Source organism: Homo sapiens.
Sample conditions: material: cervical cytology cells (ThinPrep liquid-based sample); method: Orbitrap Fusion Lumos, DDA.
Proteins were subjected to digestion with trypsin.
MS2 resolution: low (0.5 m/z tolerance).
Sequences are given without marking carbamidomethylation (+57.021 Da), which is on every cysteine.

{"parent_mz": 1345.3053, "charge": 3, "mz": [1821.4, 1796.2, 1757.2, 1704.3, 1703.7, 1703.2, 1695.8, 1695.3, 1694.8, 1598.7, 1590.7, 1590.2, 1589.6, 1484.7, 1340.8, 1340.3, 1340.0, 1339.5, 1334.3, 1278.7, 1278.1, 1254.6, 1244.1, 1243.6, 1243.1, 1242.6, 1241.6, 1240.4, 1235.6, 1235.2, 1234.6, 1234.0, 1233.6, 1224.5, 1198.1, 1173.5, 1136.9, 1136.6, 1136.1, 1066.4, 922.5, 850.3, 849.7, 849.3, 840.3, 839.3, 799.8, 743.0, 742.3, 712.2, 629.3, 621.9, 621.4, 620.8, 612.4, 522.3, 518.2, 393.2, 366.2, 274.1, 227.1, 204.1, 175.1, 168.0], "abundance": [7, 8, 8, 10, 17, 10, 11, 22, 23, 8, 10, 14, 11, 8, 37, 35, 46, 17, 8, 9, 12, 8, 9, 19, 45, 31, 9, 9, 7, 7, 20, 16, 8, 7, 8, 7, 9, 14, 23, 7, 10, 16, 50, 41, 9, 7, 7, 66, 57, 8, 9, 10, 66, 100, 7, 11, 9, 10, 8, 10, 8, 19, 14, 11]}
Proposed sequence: AMAGLGQPLPQEELDAMIREADVDQDGRVNYEEFAR (probable, 90%)
Molecular formula: C171H269N49O60S2; Mass error: -0.1 ppm; Protein match: Calmodulin-like protein 5 (CALML5, Q9NZT1); Position in protein: 106-141; Organism: Homo sapiens; Order not shown by the fragments: A1-M2, G4-L5, G6-Q7, P8-L9, P10-D15, A16-D22, G27-E32, F34-A35
Explained peaks: {"y1": 175.1, "b3": 274.1, "y3": 393.2, "y4": 522.3, "b7-17": 612.4, "y10^2": 620.8, "b7": 629.3, "y12^2": 742.3, "y13^2": 799.8, "b9": 839.3, "y14^2": 849.7, "y29^3": 1136.1, "y20-18^2": 1198.1, "y21-18^2": 1233.6, "y10": 1240.4, "y10 isotope": 1241.6, "y21^2": 1242.6, "y33^3": 1254.6, "y34^3": 1278.1, "prec-18^3": 1339.5, "b25^2": 1340.3, "y27-18^2 or y27-17^2": 1589.6, "y13": 1598.7, "y29-17^2 or y29-18^2": 1694.8, "y29^2": 1703.7, "b32^2": 1757.2, "y31^2": 1796.2, "b33^2": 1821.4}